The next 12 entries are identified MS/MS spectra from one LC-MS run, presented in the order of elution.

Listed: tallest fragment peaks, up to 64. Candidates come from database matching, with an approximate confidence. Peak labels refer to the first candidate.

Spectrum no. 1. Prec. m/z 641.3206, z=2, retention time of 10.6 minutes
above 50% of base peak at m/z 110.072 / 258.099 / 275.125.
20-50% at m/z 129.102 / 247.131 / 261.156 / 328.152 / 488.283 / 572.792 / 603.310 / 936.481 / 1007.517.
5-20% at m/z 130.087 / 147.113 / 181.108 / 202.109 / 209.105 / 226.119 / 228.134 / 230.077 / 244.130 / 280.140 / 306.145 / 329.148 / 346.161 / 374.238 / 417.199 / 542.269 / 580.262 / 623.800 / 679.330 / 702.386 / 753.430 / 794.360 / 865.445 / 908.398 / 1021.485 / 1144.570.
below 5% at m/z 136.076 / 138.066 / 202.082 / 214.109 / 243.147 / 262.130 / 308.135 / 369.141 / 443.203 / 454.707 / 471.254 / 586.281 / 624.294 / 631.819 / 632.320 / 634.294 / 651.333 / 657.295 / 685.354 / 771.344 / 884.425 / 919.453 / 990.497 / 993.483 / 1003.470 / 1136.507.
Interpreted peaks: 147.113 y1 +K | 261.156 y2 +N | 374.238 y3 +I | 865.445 y7 | 417.199 b3 +MER | 908.398 b7 | 454.707 b7²⁺ | 1021.485 b8 +I | 129.102 y1-H2O | 130.087 y1-NH3 | 244.130 y2-NH3 | 1003.470 b8-H2O | 632.320 p-H2O²⁺
Best match: MERTSM(ox)RINK (prob. 85%) / M(ox)ERTSMRINK (prob. 5%)
Modified residues: oxidation on M6 | Elemental formula: C50H92N18O17S2 | Protein match: SHOCT domain-containing protein (BHS09_25335, A0AAE6KWH0) | Location: 49-58

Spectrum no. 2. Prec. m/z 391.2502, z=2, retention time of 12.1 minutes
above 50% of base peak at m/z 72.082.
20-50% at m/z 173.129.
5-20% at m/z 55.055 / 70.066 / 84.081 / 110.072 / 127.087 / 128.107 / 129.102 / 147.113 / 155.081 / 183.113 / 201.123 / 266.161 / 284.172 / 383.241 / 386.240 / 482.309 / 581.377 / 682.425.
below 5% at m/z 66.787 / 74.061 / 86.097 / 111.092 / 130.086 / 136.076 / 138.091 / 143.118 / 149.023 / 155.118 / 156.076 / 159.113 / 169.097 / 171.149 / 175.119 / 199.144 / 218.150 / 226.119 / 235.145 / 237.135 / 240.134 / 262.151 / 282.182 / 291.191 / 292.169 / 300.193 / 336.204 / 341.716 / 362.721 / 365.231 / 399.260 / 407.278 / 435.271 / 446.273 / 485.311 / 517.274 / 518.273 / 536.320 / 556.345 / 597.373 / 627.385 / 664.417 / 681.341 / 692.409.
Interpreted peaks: 147.113 y1 +K | 284.172 y2 +H | 383.241 y3 +V | 482.309 y4 +V | 581.377 y5 +V | 291.191 y5²⁺ | 682.425 y6 +T | 341.716 y6²⁺ | 201.123 b2 +VT | 300.193 b3 +V | 399.260 b4 +V | 129.102 y1-H2O | 130.086 y1-NH3 | 266.161 y2-H2O | 365.231 y3-H2O | 664.417 y6-H2O | 183.113 b2-H2O | 282.182 b3-H2O | 173.129 a2 | 171.149 int(VV-CO) | 199.144 int(VV) | 237.135 int(VH) | 336.204 int(VVH) | 435.271 int(VVVH) | 72.082 imm(V) | 74.061 imm(T) | 84.081 imm(K-NH3) | 110.072 imm(H)
Best match: VTVVVHK (prob. 99%)
Modified residues: none | Elemental formula: C36H64N10O9 | Protein match: Large ribosomal subunit protein uL15 (rplO, Q1D756) | Location: 123-129

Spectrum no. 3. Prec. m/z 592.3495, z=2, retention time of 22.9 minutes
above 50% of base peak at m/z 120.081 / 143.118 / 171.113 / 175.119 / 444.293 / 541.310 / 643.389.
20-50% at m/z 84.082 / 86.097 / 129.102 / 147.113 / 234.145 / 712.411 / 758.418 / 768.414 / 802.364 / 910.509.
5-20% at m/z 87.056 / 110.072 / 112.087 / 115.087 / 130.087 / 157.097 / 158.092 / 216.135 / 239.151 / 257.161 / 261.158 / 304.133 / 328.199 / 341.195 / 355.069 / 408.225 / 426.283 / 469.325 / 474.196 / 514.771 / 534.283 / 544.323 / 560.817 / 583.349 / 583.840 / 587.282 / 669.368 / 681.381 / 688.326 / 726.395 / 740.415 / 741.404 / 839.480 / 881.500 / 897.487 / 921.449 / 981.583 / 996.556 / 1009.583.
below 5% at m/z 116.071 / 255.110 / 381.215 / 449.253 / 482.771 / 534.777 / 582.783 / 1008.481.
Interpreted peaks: 175.119 y1 +R | 643.389 y6 | 758.418 y7 +D | 171.113 b2 +AV | 426.283 b4 +VR | 541.310 b5 +D | 726.395 b7 +GQ | 839.480 b8 +L | 910.509 b9 +A | 1009.583 b10 +V | 158.092 y1-NH3 | 257.161 y2-NH3 | 328.199 y3-NH3 | 897.487 y8-NH3 | 449.253 y8-NH3²⁺ | 996.556 y9-NH3 | 143.118 a2 | 981.583 a10 | 583.349 p-H2O²⁺ | 583.840 p-NH3²⁺ | 86.097 imm(L/I) | 112.087 imm(R-NH3)
Best match: AVVRDGQLAVR (prob. 99%)
Modified residues: none | Elemental formula: C50H90N18O15 | Protein match: Acetyltransferase component of pyruvate dehydrogenase complex (pdhC, Q1D8Y6) | Location: 479-489
Looks chimeric with: GVM(ox)LSHANIAR (2+, m/z 592.81): 157.097 b2 | 304.133 b3 | 544.323 y5 | 681.381 y6 | 768.414 y7 | 881.500 y8

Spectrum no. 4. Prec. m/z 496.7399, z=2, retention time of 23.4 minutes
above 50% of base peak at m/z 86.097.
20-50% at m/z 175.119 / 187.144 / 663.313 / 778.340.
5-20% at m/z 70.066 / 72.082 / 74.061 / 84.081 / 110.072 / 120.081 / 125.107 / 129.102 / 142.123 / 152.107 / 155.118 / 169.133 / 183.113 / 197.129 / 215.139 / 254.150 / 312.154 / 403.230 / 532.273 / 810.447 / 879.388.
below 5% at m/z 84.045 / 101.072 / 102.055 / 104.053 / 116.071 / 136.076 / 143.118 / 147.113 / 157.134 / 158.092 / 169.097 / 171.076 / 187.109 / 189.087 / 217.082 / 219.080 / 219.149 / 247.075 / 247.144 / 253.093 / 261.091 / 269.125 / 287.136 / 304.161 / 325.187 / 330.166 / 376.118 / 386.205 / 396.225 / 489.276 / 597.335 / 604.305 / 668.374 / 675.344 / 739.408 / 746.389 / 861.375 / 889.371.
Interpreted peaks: 175.119 y1 +R | 304.161 y2 +E | 403.230 y3 +V | 532.273 y4 +E | 663.313 y5 +M | 778.340 y6 +D | 879.388 y7 +T | 215.139 b2 +LT | 330.166 b3 +D | 158.092 y1-NH3 | 287.136 y2-NH3 | 386.205 y3-NH3 | 861.375 y7-H2O | 197.129 b2-H2O | 312.154 b3-H2O | 187.144 a2 | 189.087 int(TD-CO) | 217.082 int(TD) | 219.080 int(DM-CO) | 247.075 int(DM) | 261.091 int(ME) | 376.118 int(DME) | 72.082 imm(V) | 74.061 imm(T) | 84.045 imm(E-H2O) | 86.097 imm(L/I) | 102.055 imm(E) | 104.053 imm(M)
Best match: LTDMEVER (prob. 99%)
Modified residues: none | Elemental formula: C40H69N11O16S | Protein match: Peptidase, M16 (Pitrilysin) family (MXAN_5035, Q1D2D3) | Location: 115-122

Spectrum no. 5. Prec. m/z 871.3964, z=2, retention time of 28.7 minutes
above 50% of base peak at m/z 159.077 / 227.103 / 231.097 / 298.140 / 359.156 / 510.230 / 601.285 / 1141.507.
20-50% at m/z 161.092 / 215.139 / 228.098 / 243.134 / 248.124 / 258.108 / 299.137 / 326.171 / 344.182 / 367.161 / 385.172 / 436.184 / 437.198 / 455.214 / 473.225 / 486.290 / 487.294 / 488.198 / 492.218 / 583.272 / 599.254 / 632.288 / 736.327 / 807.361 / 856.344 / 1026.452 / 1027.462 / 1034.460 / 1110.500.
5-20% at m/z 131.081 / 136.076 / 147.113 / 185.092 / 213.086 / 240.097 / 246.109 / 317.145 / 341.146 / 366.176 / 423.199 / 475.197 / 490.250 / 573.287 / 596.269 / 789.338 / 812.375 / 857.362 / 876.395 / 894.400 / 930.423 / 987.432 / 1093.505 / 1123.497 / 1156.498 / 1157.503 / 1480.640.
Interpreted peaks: 161.092 y2 +AA | 248.124 y3 +S | 632.288 y7 | 930.423 y11 | 987.432 y12 +G | 1141.507 y14 +PG | 243.134 b2 +EI | 344.182 b3 +T | 473.225 b4 +E | 601.285 b5 +Q | 812.375 b8 +PGG | 1110.500 b12 | 317.145 y4-H2O | 1026.452 y13-H2O | 1123.497 y14-H2O | 326.171 b3-H2O | 455.214 b4-H2O | 583.272 b5-H2O | 215.139 a2 | 573.287 a5 | 228.098 int(ASS-H2O) | 246.109 int(ASS) | 298.140 int(PEA) | 299.137 int(PGGS) | 341.146 int(TEQ-H2O) | 359.156 int(TEQ) | 366.176 int(PGGPG) | 385.172 int(SPEA) | 423.199 int(PGGPGG)
Best match: EITEQPGGPGGSPEASSAA (prob. 99%)
Modified residues: none | Elemental formula: C71H112N20O31 | Protein match: DNA topoisomerase 1 (topA, Q1D812) | Location: 1224-1242

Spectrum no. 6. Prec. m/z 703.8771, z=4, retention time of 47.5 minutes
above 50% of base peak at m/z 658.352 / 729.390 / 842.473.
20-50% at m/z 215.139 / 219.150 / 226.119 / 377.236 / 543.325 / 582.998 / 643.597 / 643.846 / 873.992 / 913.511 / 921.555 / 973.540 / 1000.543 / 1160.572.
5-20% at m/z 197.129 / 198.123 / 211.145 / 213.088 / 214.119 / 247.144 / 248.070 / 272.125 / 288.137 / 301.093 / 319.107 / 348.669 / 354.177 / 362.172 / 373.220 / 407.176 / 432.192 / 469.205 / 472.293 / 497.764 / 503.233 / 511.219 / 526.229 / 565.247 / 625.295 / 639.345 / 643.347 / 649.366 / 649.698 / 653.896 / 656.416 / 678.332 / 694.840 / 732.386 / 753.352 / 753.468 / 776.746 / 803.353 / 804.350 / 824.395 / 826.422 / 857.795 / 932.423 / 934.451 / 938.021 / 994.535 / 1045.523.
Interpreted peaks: 373.220 y3 +TPR | 472.293 y4 +V | 543.325 y5 +A | 656.416 y6 +L | 753.468 y7 +P | 377.236 y7²⁺ | 921.555 y9 +PA | 653.896 y12²⁺ +KEK | 873.992 y16²⁺ | 582.998 y16³⁺ | 938.021 y18²⁺ +GA | 973.540 y19²⁺ +A | 649.366 y19³⁺ | 643.347 y25⁴⁺ | 215.139 a2 | 226.119 int(GAP) | 272.125 int(DGV) | 354.177 int(PQQ) | 469.205 int(PQQD) | 526.229 int(PQQDG) | 625.295 int(PQQDGV) | 643.597 y25⁴⁺ iso1 | 643.846 y25⁴⁺ iso2 | 649.698 y19³⁺ iso1
Best match: ELPQQDGVAGAPDEVKEKPAPLAVTPR (prob. 90%)
Modified residues: none | Elemental formula: C123H202N34O41 | Protein match: DNA polymerase I (polA, Q1D7R1) | Location: 288-314
Looks chimeric with: FVC(cam)SALAPAEVSR (2+, m/z 703.86): 247.144 b2 | 407.176 b3 | 565.247 b5 | 658.352 y6 | 678.332 b6 | 729.390 y7 | 842.473 y8 | 913.511 y9 | 1000.543 y10 | 1160.572 y11

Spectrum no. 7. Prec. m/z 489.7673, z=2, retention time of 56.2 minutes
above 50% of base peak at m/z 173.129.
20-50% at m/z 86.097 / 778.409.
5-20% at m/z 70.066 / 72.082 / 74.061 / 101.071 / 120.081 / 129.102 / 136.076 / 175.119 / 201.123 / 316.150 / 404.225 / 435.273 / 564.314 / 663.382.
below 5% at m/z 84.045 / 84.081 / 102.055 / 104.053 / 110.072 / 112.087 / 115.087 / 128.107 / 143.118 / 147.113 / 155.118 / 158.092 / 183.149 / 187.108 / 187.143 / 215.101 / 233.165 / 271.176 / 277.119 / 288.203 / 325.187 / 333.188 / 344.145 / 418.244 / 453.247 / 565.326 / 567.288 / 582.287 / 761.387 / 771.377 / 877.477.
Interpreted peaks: 175.119 y1 +R | 288.203 y2 +L | 435.273 y3 +F | 564.314 y4 +E | 663.382 y5 +V | 778.409 y6 +D | 877.477 y7 +V | 201.123 b2 +TV | 316.150 b3 +D | 158.092 y1-NH3 | 271.176 y2-NH3 | 418.244 y3-NH3 | 761.387 y6-NH3 | 74.061 a1 | 173.129 a2 | 187.108 int(VD-CO) | 215.101 int(VD) | 277.119 int(EF) | 344.145 int(DVE) | 72.082 imm(V) | 84.045 imm(E-H2O) | 86.097 imm(L/I) | 102.055 imm(E) | 112.087 imm(R-NH3) | 120.081 imm(F)
Best match: TVDVEFLR (prob. 99%)
Modified residues: none | Elemental formula: C44H71N11O14 | Protein match: Alpha-2-macroglobulin (MXAN_2417, Q1D9N6) | Location: 903-910

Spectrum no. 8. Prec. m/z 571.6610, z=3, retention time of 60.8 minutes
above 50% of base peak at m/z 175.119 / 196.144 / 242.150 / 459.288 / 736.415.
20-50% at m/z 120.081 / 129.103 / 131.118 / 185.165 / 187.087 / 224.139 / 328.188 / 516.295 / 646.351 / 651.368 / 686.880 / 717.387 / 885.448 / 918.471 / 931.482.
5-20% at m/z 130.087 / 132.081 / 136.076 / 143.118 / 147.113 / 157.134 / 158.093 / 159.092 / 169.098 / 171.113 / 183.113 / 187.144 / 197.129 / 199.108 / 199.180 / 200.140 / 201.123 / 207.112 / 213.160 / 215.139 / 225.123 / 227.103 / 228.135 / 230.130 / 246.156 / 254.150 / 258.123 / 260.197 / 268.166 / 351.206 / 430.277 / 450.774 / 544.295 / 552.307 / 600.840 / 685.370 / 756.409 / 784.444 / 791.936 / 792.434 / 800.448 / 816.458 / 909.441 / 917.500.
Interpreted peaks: 175.119 y1 +R | 246.156 y2 +A | 430.277 y4 +AL | 351.206 y6²⁺ +RD | 544.295 y10²⁺ | 600.840 y11²⁺ +L | 651.368 y12²⁺ +T | 686.880 y13²⁺ +A | 736.415 y14²⁺ +V | 800.448 y15²⁺ +Q | 242.150 b2 +IQ | 158.093 y1-NH3 | 885.448 y8-H2O | 791.936 y15-NH3²⁺ | 224.139 b2-H2O | 225.123 b2-NH3 | 792.434 y15-NH3²⁺ iso1
Best match: IQVATLALSDRDALAR (prob. 99%)
Modified residues: none | Elemental formula: C73H129N23O24 | Protein match: nicotinate phosphoribosyltransferase (MXAN_5575, Q1D0V9) | Location: 124-139

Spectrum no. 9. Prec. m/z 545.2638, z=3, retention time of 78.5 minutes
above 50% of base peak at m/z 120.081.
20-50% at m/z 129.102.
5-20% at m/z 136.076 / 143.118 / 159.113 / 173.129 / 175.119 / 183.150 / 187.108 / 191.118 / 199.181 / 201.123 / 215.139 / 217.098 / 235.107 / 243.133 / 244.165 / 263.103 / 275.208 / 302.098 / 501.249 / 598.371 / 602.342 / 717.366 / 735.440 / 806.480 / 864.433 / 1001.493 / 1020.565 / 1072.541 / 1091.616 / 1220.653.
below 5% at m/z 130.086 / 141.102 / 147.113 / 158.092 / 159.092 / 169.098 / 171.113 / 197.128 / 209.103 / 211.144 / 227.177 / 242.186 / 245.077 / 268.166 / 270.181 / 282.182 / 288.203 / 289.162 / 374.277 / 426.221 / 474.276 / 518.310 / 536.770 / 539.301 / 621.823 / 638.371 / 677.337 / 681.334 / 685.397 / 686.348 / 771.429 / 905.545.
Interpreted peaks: 175.119 y1 +R | 474.276 y3 +LW | 602.342 y4 +Q | 717.366 y5 +D | 864.433 y6 +F | 1001.493 y7 +H | 501.249 y7²⁺ | 1072.541 y8 +A | 536.770 y8²⁺ | 621.823 y10²⁺ +GL | 686.348 y11²⁺ +E | 263.103 b2 +FD | 158.092 y1-NH3 | 677.337 y11-H2O²⁺ | 235.107 a2 | 143.118 int(GL-CO) | 171.113 int(GL) | 209.103 int(AH) | 245.077 int(DE) | 302.098 int(DEG) | 120.081 imm(F) | 159.092 imm(W)
Best match: FDEGLAHFDQLWR (prob. 98%)
Modified residues: none | Elemental formula: C76H104N20O21 | Protein match: Uncharacterized protein (MXAN_7233, Q1CW77) | Location: 254-266
Looks chimeric with: VSLLEADVAFDVVKK (3+, m/z 544.98): 147.113 y1 | 187.108 b2 | 275.208 y2 | 374.277 y3 | 735.440 y6 | 806.480 y7 | 905.545 y8 | 1020.565 y9 | 1091.616 y10 | 1220.653 y11

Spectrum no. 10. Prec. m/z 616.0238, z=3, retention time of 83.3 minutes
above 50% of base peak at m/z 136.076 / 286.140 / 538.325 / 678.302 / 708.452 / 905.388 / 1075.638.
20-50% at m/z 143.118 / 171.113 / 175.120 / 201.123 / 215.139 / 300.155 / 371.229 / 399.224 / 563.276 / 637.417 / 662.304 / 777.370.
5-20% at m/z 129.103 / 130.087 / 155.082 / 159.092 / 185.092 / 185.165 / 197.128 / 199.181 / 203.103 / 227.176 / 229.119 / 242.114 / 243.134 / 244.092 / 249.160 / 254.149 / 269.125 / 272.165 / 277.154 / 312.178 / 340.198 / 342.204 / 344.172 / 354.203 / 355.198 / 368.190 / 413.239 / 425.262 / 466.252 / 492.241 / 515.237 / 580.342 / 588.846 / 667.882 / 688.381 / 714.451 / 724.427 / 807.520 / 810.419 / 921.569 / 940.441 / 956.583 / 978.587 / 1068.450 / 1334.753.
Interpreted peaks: 175.120 y1 +R | 312.178 y2 +H | 425.262 y3 +L | 637.417 y5 +VL | 708.452 y6 +A | 807.520 y7 +V | 921.569 y8 +N | 978.587 y9 +G | 1075.638 y10 +P | 538.325 y10²⁺ | 588.846 y11²⁺ +T | 1334.753 y13 +GT | 667.882 y13²⁺ | 724.427 y14²⁺ +L | 171.113 b2 +VA | 286.140 b3 +D | 399.224 b4 +L | 143.118 a2 | 371.229 a4 | 155.082 int(PG) | 185.092 int(TT-H2O) | 199.181 int(LL-CO) | 201.123 int(DL-CO) | 203.103 int(TT) | 227.176 int(LL) | 229.119 int(DL) | 269.125 int(PGN) | 300.155 int(ADL) | 342.204 int(DLL) | 368.190 int(PGNV) | 413.239 int(ADLL)
Best match: VADLLGTTPGNVAVLLHR (prob. 99%)
Modified residues: none | Elemental formula: C82H140N24O24 | Protein match: RNA polymerase sigma factor 70 region 4 type 2 domain-containing protein (MXAN_5245, Q1D1S6) | Location: 188-205

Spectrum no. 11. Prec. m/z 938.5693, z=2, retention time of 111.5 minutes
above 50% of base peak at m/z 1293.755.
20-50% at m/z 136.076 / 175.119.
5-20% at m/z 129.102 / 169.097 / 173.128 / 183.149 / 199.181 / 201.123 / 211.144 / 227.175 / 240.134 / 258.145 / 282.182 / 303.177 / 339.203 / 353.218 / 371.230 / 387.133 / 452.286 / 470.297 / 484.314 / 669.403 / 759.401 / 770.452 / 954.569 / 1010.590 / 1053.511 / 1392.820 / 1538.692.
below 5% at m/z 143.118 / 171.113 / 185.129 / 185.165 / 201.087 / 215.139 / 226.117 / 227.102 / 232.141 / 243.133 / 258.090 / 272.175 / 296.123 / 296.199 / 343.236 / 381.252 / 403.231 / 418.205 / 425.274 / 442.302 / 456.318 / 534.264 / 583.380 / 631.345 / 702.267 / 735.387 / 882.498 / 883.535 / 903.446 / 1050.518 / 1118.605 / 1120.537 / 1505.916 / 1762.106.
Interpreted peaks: 175.119 y1 +R | 232.141 y2 +G | 669.403 y6 | 770.452 y7 +T | 883.535 y8 +L | 954.569 y9 +A | 1293.755 y12 +PEI | 1392.820 y13 +V | 1505.916 y14 +L | 258.145 b3 +GSL | 371.230 b4 +I | 484.314 b5 +L | 583.380 b6 +V | 240.134 b3-H2O | 353.218 b4-H2O | 343.236 a4 | 456.318 a5 | 173.128 int(SL-CO) | 185.129 int(IA) | 199.181 int(LI-CO) | 201.123 int(SL) | 215.139 int(LT) | 226.117 int(PQ) | 227.102 int(PE) | 227.175 int(LI) | 243.133 int(EI) | 339.203 int(PQL)
Best match: GSLILVPEIALTPQLVGR (prob. 99%)
Modified residues: none | Elemental formula: C86H150N22O24 | Protein match: Replication restart protein PriA (priA, Q1DCD8) | Location: 303-320

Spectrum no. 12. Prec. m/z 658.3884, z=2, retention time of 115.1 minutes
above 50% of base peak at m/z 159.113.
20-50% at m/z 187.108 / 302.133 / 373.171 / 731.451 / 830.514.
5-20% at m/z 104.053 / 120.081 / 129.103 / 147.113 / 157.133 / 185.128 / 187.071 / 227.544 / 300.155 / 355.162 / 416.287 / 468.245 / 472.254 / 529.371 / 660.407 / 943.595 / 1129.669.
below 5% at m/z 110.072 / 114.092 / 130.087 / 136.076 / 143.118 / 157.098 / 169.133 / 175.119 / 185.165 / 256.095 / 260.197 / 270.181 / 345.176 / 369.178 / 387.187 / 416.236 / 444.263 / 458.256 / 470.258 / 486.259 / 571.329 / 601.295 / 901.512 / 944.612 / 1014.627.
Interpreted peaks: 147.113 y1 +K | 260.197 y2 +L | 416.287 y4 +GV | 529.371 y5 +L | 660.407 y6 +M | 731.451 y7 +A | 830.514 y8 +V | 943.595 y9 +I | 1014.627 y10 +A | 1129.669 y11 +D | 187.108 b2 +SV | 302.133 b3 +D | 373.171 b4 +A | 486.259 b5 +I | 129.103 y1-H2O | 130.087 y1-NH3 | 355.162 b4-H2O | 468.245 b5-H2O | 159.113 a2 | 345.176 a4 | 157.098 int(GV) | 157.133 int(AI-CO) | 185.128 int(AI) | 187.071 int(DA) | 270.181 int(LGV) | 300.155 int(DAI) | 104.053 imm(M)
Best match: SVDAIVAMLGVLK (prob. 99%)
Modified residues: none | Elemental formula: C59H106N14O17S | Protein match: Phenolphthiocerol/phthiocerol polyketide synthase subunit E (MXAN_4415, Q1D437) | Location: 1526-1538

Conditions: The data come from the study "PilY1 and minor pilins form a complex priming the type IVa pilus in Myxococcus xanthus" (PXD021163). The material is from Myxococcus xanthus DK 1622. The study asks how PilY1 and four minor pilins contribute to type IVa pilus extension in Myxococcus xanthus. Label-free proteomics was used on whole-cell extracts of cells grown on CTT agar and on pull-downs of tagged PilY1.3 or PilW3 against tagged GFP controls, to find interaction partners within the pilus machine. Protein cleavage by trypsin. Analysis was carried out on Q Exactive.